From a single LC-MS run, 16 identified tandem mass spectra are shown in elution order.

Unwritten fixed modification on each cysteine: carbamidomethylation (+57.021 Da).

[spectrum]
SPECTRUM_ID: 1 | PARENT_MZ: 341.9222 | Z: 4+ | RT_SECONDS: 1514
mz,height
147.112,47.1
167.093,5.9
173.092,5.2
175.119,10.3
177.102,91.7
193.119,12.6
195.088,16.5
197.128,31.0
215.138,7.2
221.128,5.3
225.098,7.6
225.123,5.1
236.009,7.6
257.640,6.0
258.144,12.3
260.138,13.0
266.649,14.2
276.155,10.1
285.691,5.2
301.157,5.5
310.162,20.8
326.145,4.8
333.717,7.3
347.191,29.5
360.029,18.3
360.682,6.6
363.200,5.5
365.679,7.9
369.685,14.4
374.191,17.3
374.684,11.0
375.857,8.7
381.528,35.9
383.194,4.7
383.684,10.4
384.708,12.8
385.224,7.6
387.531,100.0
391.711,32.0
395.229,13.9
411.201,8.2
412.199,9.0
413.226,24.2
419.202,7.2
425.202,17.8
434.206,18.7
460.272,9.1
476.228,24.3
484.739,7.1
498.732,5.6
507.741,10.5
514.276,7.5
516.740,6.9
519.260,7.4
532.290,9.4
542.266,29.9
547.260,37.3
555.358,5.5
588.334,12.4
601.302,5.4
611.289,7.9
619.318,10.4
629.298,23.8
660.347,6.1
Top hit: AFGRGGAESHTFK
Assignment confidence: very likely
Formula: C60H89N19O18; Monoisotopic mass: 1363.6633 Da; Matched intensity: 16%; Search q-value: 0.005; Protein: Cysteine-rich protein 1 (LOC100774651, G3ILM1); Neutral mass: 1363.660 Da
Labelled peaks: 147.112 [y1] | 310.162 [y5++] | 266.649 [y4++] | 395.229 [y3] | 374.684 [y6++] | 619.318 [y5] | 532.290 [y4] | 365.679 [y6-H2O++] | 514.276 [y4-H2O] | 257.640 [y4-H2O++] | 301.157 [y5-H2O++] | 601.302 [y5-H2O]

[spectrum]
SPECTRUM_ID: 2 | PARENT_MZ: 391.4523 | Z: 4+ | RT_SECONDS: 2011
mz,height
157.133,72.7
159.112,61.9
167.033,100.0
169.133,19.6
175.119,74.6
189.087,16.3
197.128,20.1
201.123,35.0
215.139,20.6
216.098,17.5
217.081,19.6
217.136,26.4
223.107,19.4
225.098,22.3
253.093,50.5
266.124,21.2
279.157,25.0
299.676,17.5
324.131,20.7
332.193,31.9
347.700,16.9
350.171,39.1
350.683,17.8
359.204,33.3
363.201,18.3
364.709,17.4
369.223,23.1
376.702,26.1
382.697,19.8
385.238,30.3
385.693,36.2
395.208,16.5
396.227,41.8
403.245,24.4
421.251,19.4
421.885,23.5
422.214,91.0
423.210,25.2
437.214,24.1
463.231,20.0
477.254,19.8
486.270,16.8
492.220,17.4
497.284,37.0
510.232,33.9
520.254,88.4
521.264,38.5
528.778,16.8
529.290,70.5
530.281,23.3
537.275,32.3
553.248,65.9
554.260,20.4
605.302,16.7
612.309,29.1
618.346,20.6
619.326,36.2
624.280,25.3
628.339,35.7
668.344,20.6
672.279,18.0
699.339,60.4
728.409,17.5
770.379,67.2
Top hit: ALDHAVSVASDHNVK
Assignment confidence: very likely
Formula: C66H107N21O23; Monoisotopic mass: 1561.7849 Da; Matched intensity: 19%; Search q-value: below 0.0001; Neutral mass: 1561.780 Da
Labelled peaks: 157.133 [a2] | 770.379 [y7] | 699.339 [y6] | 350.171 [y6++] | 497.284 [y4] | 385.693 [y7++] | 612.309 [y5] | 437.214 [b4] | 421.885 [y12+++]

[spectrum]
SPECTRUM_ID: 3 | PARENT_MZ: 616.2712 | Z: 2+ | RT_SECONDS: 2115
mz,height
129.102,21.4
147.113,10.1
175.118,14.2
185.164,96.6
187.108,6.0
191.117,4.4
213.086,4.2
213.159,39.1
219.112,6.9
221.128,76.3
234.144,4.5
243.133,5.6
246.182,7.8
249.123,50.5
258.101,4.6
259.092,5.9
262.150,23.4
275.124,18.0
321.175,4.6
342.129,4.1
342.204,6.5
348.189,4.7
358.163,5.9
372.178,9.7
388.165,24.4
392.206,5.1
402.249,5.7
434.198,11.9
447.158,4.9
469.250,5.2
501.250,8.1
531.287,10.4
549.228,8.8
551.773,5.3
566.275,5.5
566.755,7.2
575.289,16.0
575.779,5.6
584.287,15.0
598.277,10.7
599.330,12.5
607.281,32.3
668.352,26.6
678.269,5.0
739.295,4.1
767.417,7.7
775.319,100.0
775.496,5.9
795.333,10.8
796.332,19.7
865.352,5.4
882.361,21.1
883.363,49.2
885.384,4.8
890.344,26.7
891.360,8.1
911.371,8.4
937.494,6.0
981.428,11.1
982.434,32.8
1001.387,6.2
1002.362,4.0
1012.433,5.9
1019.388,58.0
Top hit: VIEDPEDGDSR
Assignment confidence: near certain
Formula: C49H78N14O23; Monoisotopic mass: 1230.5364 Da; Matched intensity: 42%; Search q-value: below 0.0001; Protein: tRNA (guanine(37)-N1)-methyltransferase (Trmt5, A0A8C2QKM2); Neutral mass: 1230.528 Da
Labelled peaks: 775.319 [y7] | 185.164 [a2] | 1019.388 [y9] | 213.159 [b2] | 890.344 [y8] | 388.165 [y7++] | 262.150 [y2] | 175.118 [y1] | 434.198 [y4] | 549.228 [y5] | 342.204 [b3] | 1001.387 [y9-H2O] | 358.163 [internal IED] | 243.133 [internal IE] | 678.269 [y6] | 213.086 [internal DP] | 342.129 [internal EDP] | 1002.362 [y9-NH3]
Further peaks fit a co-eluting peptide: TFVSGACDASSK [z=2] - 147.113 [y1] | 234.144 [y2] | 249.123 [b2] | 321.175 [y3] | 348.189 [b3] | 795.333 [y8] | 882.361 [y9] | 981.428 [y10]

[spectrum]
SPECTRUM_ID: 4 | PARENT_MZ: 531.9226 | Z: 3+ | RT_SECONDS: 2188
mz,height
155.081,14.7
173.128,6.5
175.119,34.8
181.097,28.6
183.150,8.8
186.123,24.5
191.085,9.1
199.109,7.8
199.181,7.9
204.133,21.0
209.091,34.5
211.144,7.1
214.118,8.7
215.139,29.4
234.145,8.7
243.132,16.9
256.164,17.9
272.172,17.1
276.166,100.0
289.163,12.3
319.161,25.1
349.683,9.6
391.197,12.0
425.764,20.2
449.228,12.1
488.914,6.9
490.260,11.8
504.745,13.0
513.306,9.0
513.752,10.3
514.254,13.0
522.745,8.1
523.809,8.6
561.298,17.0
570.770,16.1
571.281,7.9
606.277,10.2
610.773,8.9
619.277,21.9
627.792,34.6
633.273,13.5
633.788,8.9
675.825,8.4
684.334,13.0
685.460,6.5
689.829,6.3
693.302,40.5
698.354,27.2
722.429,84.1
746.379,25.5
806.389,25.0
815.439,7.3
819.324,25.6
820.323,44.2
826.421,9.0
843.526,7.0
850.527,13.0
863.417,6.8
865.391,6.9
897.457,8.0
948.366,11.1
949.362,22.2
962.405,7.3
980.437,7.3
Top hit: EPINNEAQHAVDTR
Assignment confidence: near certain
Formula: C65H104N22O25; Monoisotopic mass: 1592.7543 Da; Matched intensity: 37%; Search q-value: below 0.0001; Neutral mass: 1592.746 Da
Labelled peaks: 276.166 [y2] | 175.119 [y1] | 627.792 [y11++] | 209.091 [b2-H2O] | 698.354 [y6] | 619.277 [y11-NH3++] | 561.298 [y5] | 570.770 [y10++] | 504.745 [y9-H2O++] | 514.254 [y9++ 13C] | 684.334 [y12++] | 449.228 [y8++] | 391.197 [y3] | 490.260 [y4] | 513.752 [y9++] | 349.683 [y6++] | 826.421 [y7] | 675.825 [y12-NH3++] | 897.457 [y8] | 199.109 [a2] | 488.914 [y13+++]

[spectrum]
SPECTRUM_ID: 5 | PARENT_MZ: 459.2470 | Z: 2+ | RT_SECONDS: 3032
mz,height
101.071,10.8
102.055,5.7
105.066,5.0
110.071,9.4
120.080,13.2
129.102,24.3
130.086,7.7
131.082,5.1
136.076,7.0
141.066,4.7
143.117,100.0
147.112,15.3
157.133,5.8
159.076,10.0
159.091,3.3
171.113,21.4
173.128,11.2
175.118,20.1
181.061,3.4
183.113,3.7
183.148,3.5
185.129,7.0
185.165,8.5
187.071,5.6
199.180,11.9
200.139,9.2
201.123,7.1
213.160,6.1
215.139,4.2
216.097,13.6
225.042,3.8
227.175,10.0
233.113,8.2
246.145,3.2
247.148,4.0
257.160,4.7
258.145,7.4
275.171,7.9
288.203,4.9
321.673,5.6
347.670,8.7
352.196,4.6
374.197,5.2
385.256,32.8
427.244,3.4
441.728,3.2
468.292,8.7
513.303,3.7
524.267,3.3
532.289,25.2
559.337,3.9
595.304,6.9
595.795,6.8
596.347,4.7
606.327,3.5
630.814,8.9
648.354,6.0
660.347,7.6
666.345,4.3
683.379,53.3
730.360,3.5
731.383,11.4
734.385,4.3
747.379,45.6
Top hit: GISQM[+15.9949]PLR
Assignment confidence: near certain
Formula: C38H68N12O12S; Monoisotopic mass: 916.4800 Da; Matched intensity: 51%; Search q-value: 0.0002; Protein: Bifunctional purine biosynthesis protein ATIC (Atic, G3I1V4); Neutral mass: 916.479 Da
Labelled peaks: 143.117 [a2] | 683.379 [y6-CH4SO] | 747.379 [y6] | 385.256 [y3] | 532.289 [y4] | 171.113 [b2] | 175.118 [y1] | 101.071 [immonium Q] | 468.292 [y4-CH4SO] | 660.347 [y5] | 258.145 [b3] | 374.197 [y6++] | 288.203 [y2] | 596.347 [y5-CH4SO] | 730.360 [y6-NH3] | 427.244 [precursor-CH4SO++]

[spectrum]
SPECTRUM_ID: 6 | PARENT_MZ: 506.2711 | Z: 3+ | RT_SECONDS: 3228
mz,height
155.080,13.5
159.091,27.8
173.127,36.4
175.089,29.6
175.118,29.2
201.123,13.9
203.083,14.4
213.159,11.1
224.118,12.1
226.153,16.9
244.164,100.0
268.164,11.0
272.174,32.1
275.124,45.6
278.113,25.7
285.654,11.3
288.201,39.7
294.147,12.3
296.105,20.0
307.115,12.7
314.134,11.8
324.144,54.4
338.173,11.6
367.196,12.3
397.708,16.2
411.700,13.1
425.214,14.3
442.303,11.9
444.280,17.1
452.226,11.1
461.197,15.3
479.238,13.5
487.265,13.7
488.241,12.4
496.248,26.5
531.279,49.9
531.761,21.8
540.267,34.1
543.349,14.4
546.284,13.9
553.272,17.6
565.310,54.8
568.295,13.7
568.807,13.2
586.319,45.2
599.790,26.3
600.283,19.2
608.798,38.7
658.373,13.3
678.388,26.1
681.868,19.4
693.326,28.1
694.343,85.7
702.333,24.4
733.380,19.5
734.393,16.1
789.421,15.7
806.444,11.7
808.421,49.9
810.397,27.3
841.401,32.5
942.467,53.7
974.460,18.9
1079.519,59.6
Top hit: GPNIKGEYDVTVPK
Assignment confidence: very likely
Formula: C68H109N17O22; Monoisotopic mass: 1515.7933 Da; Matched intensity: 19%; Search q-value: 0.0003; Neutral mass: 1515.791 Da
Labelled peaks: 244.164 [y2] | 841.401 [b8-H2O] | 272.174 [y5++] | 681.868 [y12++] | 974.460 [b9] | 444.280 [y4] | 226.153 [y2-H2O] | 543.349 [y5] | 487.265 [y13+++] | 568.295 [y10++] | 155.080 [b2] | 658.373 [y6]
Further peaks fit a co-eluting peptide: HSSLAGCQIINYR [z=3] - 175.118 [y1] | 425.214 [b4] | 452.226 [y3] | 496.248 [b5] | 553.272 [b6] | 565.310 [y4] | 678.388 [y5] | 806.444 [y6]

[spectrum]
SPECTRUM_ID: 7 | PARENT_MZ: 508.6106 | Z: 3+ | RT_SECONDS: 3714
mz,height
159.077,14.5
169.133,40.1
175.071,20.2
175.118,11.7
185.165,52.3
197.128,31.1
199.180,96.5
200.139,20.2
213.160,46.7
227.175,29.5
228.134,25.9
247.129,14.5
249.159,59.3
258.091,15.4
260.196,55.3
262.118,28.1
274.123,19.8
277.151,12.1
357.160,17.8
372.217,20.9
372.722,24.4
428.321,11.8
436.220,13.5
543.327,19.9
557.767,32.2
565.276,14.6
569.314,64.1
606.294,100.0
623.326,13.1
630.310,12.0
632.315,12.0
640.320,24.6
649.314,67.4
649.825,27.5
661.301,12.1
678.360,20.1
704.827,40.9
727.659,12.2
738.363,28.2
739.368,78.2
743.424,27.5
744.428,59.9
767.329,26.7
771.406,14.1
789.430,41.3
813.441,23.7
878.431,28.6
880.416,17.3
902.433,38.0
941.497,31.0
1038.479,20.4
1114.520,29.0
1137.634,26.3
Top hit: ILCPVQTSHIDIK
Assignment confidence: very likely
Formula: C67H114N18O20S; Monoisotopic mass: 1522.8177 Da; Matched intensity: 22%; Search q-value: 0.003; Neutral mass: 1522.810 Da
Labelled peaks: 199.180 [a2] | 569.314 [y10++] | 260.196 [y2] | 941.497 [y8] | 227.175 [b2] | 1137.634 [y10] | 640.320 [y11-H2O++] | 813.441 [y7] | 357.160 [internal CPV]

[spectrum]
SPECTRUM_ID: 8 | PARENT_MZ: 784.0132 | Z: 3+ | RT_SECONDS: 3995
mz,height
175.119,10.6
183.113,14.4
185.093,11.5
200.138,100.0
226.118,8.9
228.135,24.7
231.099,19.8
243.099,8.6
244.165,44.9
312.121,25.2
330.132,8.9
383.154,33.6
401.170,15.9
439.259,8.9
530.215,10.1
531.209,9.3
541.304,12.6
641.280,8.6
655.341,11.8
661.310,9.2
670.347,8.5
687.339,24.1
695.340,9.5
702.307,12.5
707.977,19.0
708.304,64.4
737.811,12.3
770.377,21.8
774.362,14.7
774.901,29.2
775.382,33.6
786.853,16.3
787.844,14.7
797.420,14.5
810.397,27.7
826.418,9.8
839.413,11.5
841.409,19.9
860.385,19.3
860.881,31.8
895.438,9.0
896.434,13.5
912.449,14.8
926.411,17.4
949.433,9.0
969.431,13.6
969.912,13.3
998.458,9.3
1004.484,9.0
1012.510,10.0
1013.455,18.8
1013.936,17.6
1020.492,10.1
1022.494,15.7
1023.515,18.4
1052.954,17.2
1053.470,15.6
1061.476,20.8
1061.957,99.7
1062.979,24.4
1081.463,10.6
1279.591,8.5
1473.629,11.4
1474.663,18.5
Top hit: [+42.0106]-AESAESGGPPGAQDAAAADGGPAEPK
Assignment confidence: very likely
Formula: C96H148N28O41; Monoisotopic mass: 2349.0357 Da; Matched intensity: 24%; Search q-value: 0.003; Protein: Ubiquilin 1 (Ubqln1, A0A8C2LS57); Neutral mass: 2349.018 Da
Labelled peaks: 244.165 [y2] | 383.154 [b4-H2O] | 810.397 [y18++] | 312.121 [b3-H2O] | 770.377 [y8] | 841.409 [y9] | 401.170 [b4] | 1053.470 [b12] | 912.449 [y10] | 541.304 [y5] | 655.341 [y7] | 530.215 [b5] | 895.438 [y10-NH3] | 226.118 [internal PGA] | 330.132 [b3] | 243.099 [b2] | 1279.591 [y14-H2O]

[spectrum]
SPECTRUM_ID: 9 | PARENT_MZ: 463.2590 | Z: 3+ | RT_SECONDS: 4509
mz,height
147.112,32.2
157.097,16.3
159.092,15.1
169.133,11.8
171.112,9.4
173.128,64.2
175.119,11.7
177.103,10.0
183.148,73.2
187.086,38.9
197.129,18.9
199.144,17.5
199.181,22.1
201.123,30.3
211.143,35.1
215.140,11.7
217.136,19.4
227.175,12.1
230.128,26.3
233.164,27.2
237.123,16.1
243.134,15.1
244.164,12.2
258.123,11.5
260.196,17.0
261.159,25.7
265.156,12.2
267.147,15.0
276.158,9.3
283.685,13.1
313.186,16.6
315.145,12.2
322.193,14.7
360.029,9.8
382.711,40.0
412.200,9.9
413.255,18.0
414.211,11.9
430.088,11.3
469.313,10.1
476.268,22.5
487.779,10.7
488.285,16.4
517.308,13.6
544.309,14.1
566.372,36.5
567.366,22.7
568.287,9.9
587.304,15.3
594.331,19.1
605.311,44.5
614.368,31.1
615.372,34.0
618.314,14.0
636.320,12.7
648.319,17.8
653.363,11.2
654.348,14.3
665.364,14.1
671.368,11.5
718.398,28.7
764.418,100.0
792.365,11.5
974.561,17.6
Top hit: AWGVPIPVFHHK
Assignment confidence: very likely
Formula: C69H98N18O13; Monoisotopic mass: 1386.7561 Da; Matched intensity: 23%; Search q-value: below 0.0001; Neutral mass: 1386.755 Da
Labelled peaks: 764.418 [y6] | 382.711 [y6++] | 147.112 [y1] | 230.128 [a2] | 974.561 [y8] | 159.092 [immonium W] | 267.147 [y2-NH3] | 618.314 [internal PVFHH] | 315.145 [b3] | 414.211 [b4] | 258.123 [b2] | 487.779 [y8++]

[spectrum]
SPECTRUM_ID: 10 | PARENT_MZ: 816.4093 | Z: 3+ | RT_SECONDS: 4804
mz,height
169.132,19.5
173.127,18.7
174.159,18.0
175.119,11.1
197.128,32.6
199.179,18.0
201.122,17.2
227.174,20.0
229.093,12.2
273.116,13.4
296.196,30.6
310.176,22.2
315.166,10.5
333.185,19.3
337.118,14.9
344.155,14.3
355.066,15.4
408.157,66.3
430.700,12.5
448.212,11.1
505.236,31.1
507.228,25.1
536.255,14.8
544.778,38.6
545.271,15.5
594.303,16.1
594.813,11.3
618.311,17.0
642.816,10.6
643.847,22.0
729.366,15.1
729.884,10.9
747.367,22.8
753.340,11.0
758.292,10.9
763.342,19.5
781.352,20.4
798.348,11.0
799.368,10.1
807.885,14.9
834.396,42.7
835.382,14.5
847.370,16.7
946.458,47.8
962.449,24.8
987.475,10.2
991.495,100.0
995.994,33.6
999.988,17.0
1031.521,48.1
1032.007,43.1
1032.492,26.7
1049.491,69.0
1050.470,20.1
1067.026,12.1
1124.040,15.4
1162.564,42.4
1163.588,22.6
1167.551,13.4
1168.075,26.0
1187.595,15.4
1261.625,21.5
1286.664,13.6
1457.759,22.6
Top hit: ISNAAVSITDHTVLAQFCKDEK
Assignment confidence: very likely
Formula: C105H171N29O36S; Monoisotopic mass: 2446.2162 Da; Matched intensity: 17%; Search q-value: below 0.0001; Neutral mass: 2446.206 Da
Labelled peaks: 1031.521 [y18++] | 946.458 [y16++] | 995.994 [y17++] | 173.127 [a2] | 201.122 [b2] | 1124.040 [y20++] | 729.366 [y12-H2O++] | 1167.551 [y21++] | 1067.026 [y19++] | 315.166 [b3] | 987.475 [y17-NH3++]

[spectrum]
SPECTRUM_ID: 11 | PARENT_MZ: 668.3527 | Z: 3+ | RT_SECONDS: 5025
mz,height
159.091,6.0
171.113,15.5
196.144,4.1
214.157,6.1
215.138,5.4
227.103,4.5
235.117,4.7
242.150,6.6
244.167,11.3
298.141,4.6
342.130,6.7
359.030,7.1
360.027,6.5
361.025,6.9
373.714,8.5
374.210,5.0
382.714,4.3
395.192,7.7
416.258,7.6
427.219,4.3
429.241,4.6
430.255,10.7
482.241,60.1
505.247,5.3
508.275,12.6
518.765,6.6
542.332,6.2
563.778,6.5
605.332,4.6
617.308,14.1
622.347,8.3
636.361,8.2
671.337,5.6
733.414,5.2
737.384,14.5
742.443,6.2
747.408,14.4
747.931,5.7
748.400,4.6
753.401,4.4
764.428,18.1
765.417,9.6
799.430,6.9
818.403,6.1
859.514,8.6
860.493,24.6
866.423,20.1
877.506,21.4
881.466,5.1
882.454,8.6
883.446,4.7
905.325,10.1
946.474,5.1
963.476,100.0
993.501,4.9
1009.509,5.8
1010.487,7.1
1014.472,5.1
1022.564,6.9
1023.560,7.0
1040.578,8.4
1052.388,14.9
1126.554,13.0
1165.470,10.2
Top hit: QLKPPAELYPEDINTFK
Assignment confidence: very likely
Formula: C93H143N21O28; Monoisotopic mass: 2002.0411 Da; Matched intensity: 63%; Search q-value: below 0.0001; Neutral mass: 2002.036 Da
Labelled peaks: 963.476 [y8] | 482.241 [y8++] | 860.493 [b8-NH3] | 877.506 [b8] | 866.423 [y7] | 764.428 [b7] | 737.384 [y6] | 747.408 [b7-NH3] | 1126.554 [y9] | 508.275 [internal PPAEL] | 430.255 [b8-H2O++] | 859.514 [b8-H2O] | 373.714 [b7-H2O++] | 1040.578 [b9] | 622.347 [y5] | 395.192 [internal PPAE] | 1023.560 [b9-NH3] | 1022.564 [b9-H2O] | 342.130 [internal PED] | 242.150 [b2] | 563.778 [y9++] | 214.157 [a2] | 671.337 [internal PPAELY] | 881.466 [y15++] | 374.210 [b7-NH3++] | 298.141 [internal PAE] | 605.332 [y5-NH3] | 227.103 [internal PE] | 382.714 [b7++]

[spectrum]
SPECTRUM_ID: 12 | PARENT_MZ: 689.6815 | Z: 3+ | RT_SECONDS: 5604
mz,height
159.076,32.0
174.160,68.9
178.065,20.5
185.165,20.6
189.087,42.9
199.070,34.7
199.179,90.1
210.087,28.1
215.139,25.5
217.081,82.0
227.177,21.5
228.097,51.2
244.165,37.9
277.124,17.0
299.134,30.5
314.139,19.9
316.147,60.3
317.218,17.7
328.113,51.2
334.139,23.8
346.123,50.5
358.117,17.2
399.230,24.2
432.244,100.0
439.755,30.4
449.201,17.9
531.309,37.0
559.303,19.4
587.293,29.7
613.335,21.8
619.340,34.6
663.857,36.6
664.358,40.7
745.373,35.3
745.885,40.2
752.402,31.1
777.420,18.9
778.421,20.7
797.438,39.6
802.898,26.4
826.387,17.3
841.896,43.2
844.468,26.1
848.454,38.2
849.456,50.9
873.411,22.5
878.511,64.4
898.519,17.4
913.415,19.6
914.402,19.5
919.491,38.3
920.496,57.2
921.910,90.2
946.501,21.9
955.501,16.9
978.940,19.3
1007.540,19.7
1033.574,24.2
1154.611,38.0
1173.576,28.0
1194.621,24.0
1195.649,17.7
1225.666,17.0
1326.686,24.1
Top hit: SEVLPTDMPAASAPDVIEPK
Assignment confidence: very likely
Formula: C90H147N21O32S; Monoisotopic mass: 2066.0242 Da; Matched intensity: 17%; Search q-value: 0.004; Neutral mass: 2066.023 Da
Labelled peaks: 217.081 [b2] | 316.147 [b3] | 189.087 [a2] | 797.438 [y7] | 244.165 [y2] | 199.070 [b2-H2O] | 399.230 [y7++] | 1194.621 [y12] | 873.411 [b8] | 955.501 [y9]
Further peaks fit a co-eluting peptide: ASSAFDYTAFEPHIVPSTK [z=3] - 159.076 [b2] | 432.244 [y4] | 531.309 [y5] | 878.511 [y8] | 1154.611 [y10]

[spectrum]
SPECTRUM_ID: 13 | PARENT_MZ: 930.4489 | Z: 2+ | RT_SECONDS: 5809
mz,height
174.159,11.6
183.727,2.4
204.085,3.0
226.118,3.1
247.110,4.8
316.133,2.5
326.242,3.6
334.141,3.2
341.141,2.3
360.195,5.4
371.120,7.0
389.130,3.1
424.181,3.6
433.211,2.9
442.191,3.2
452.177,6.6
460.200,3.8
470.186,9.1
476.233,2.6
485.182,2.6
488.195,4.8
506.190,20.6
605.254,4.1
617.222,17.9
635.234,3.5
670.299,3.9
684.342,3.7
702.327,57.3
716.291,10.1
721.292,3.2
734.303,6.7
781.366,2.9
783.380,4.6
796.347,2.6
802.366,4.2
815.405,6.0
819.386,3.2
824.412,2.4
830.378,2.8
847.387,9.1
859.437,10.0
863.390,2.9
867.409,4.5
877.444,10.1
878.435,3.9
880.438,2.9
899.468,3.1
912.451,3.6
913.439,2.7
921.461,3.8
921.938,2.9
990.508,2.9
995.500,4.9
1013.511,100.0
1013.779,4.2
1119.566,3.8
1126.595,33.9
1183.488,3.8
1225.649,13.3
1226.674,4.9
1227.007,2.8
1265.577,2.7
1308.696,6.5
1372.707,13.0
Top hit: EGDSVM[+15.9949]VLPTIPEEEAK
Assignment confidence: near certain
Formula: C79H130N18O31S; Monoisotopic mass: 1858.8870 Da; Matched intensity: 70%; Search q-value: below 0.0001; Neutral mass: 1858.883 Da
Labelled peaks: 1013.511 [y9] | 702.327 [y6] | 1126.595 [y10] | 617.222 [b6-H2O] | 1225.649 [y11] | 1372.707 [y12] | 716.291 [b7-H2O] | 847.387 [b8] | 470.186 [b5-H2O] | 371.120 [b4-H2O] | 734.303 [b7] | 1308.696 [y12-CH4SO] | 815.405 [y7] | 360.195 [internal M[+15.9949]VL] | 995.500 [y9-H2O] | 488.195 [b5] | 247.110 [internal VM[+15.9949]] | 783.380 [b8-CH4SO] | 670.299 [b7-CH4SO] | 921.461 [precursor-H2O++] | 460.200 [a5] | 635.234 [b6] | 334.141 [internal SVM[+15.9949]] | 819.386 [a8] | 389.130 [b4] | 880.438 [b9-CH4SO] | 921.938 [precursor-NH3++] | 433.211 [internal SVM[+15.9949]V] | 485.182 [internal PEEE] | 476.233 [y4] | 316.133 [internal SVM[+15.9949]-H2O]

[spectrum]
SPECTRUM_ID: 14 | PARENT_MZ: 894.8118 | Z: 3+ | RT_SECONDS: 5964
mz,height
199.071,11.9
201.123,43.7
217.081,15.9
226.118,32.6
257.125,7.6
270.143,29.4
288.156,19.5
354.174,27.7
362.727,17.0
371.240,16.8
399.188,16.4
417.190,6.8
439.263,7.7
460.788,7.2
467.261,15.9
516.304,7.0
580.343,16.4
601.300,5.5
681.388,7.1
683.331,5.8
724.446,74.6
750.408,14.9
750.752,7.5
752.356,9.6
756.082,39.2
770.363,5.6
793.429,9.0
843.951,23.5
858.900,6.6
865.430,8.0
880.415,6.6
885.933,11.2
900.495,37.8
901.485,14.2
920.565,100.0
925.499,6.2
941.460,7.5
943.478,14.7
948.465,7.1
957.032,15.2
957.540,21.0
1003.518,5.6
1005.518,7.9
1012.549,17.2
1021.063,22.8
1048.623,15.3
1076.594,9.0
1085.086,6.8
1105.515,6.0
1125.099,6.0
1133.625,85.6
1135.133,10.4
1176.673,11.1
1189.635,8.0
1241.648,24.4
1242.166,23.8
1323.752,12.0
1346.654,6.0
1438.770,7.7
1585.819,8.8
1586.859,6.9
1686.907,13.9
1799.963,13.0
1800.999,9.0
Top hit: SLSEPQQILTFDFQQPVPQKPVR
Assignment confidence: near certain
Formula: C122H192N32O36; Monoisotopic mass: 2681.4177 Da; Matched intensity: 79%; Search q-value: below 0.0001; Neutral mass: 2681.414 Da
Labelled peaks: 920.565 [y8] | 1133.625 [y19++] | 724.446 [y6] | 201.123 [b2] | 900.495 [y15++] | 226.118 [internal PQ] | 270.143 [b3-H2O] | 354.174 [internal PQQ] | 1241.648 [y21++] | 843.951 [y14++] | 1021.063 [y17++] | 957.540 [y16++ 13C] | 288.156 [b3] | 1012.549 [y17-NH3++] | 362.727 [y6++] | 371.240 [y3] | 580.343 [y10-NH3++] | 399.188 [b4-H2O] | 217.081 [internal SE] | 467.261 [internal PQQI] | 1048.623 [y9] | 957.032 [y16++] | 1686.907 [y14] | 1799.963 [y15] | 1323.752 [y11] | 199.071 [internal SE-H2O] | 1176.673 [y10] | 752.356 [b7-H2O] | 793.429 [y13++] | 1076.594 [y18-NH3++] | 1585.819 [y13] | 865.430 [b8-H2O] | 1189.635 [y20-NH3++] | 1438.770 [y12] | 257.125 [internal QQ] | 460.788 [y8++] | 681.388 [internal PQQILT] | 516.304 [y9-NH3++] | 1085.086 [y18++] | 417.190 [b4] | 1125.099 [y19-NH3++] | 770.363 [b7]

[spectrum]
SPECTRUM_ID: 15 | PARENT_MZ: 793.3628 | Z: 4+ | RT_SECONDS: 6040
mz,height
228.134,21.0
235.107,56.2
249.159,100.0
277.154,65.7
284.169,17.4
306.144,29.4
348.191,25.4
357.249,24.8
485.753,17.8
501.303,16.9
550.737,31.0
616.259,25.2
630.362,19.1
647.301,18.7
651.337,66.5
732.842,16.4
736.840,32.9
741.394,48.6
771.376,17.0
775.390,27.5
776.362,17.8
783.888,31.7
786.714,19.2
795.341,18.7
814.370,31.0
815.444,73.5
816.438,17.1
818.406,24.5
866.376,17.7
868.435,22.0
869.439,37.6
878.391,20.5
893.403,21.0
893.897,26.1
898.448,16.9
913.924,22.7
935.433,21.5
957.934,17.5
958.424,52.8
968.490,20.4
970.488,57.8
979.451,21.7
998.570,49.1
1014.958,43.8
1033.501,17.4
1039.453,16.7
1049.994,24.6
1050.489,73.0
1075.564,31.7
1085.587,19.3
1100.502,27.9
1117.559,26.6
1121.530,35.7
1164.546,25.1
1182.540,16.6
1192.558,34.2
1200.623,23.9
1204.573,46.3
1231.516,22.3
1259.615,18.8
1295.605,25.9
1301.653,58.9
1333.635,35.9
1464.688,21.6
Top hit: AYAANSHQEQMLAQYMESFTQGSIEAHK
Assignment confidence: near certain
Formula: C136H204N38O46S2; Monoisotopic mass: 3169.4233 Da; Matched intensity: 32%; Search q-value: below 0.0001; Neutral mass: 3169.422 Da
Labelled peaks: 970.488 [y9] | 235.107 [b2] | 741.394 [y7] | 1204.573 [y11] | 869.439 [y8] | 1333.635 [y12] | 814.370 [y14++] | 550.737 [b10++] | 306.144 [b3] | 1117.559 [y10] | 616.259 [b11++] | 1164.546 [y20++] | 913.924 [y16++] | 1231.516 [b11] | 979.451 [y26+++] | 1464.688 [y13] | 878.391 [y15++] | 647.301 [y17+++] | 485.753 [y9++] | 284.169 [y2] | 732.842 [y13++]

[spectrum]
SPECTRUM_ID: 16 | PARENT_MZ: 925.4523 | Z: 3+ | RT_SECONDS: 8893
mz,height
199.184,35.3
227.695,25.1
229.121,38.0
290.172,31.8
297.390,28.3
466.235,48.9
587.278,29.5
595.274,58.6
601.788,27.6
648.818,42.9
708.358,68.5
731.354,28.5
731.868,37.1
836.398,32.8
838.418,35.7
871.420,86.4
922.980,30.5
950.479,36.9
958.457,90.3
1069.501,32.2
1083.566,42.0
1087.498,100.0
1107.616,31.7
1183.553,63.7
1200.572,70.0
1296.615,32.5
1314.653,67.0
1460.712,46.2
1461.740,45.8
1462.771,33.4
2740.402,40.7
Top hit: LDASEIQVDETIFLLESYIESTMK
Assignment confidence: very likely
Formula: C123H196N26O44S; Monoisotopic mass: 2773.3619 Da; Matched intensity: 65%; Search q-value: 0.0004; Neutral mass: 2773.335 Da
Labelled peaks: 1087.498 [y9] | 958.457 [y8] | 871.420 [y7] | 1200.572 [y10] | 708.358 [y6] | 1314.653 [b12] | 1183.553 [b11-H2O] | 595.274 [y5] | 466.235 [y4] | 1460.712 [y12] | 1461.740 [b13] | 648.818 [y11-NH3++] | 229.121 [b2] | 838.418 [b8-H2O] | 1296.615 [b12-H2O] | 1069.501 [y9-H2O]

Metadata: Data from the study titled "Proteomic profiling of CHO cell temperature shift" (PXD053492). This one is from Cricetulus griseus. Experimental condition: strain: CHO-K1 (monoclonal antibody producing); material: cells; medium: SFM-II; treatment: temperature shift to 31 °C. Protease for the digest: trypsin. Recorded with HCD fragmentation (instrument: Orbitrap Eclipse).